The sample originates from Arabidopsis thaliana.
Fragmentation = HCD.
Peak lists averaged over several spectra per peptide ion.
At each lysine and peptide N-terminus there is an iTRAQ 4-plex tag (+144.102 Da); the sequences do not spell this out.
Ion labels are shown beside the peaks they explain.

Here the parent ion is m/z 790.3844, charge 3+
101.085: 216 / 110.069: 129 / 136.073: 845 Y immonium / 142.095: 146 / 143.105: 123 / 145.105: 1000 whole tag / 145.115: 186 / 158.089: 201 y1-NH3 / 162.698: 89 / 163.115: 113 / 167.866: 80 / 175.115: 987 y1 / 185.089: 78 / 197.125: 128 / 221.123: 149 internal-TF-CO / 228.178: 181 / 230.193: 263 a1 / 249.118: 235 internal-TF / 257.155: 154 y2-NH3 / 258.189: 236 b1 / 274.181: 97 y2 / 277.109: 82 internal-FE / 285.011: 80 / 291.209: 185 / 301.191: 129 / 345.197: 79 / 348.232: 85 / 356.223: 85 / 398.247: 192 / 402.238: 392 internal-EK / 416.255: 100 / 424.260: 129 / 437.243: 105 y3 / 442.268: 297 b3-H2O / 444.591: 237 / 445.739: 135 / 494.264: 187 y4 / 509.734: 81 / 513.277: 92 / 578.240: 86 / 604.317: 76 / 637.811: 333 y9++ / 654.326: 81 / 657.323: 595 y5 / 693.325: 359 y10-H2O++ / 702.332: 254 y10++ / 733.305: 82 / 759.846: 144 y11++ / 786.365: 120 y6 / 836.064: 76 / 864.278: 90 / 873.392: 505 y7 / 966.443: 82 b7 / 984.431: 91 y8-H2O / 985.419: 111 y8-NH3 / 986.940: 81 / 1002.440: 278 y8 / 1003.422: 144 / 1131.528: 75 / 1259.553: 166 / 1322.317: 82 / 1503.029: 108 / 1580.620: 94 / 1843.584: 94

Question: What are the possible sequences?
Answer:
  LTTFEDDEKESEYGYVR (confidence 99%)

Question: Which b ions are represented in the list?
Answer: b1 and b7.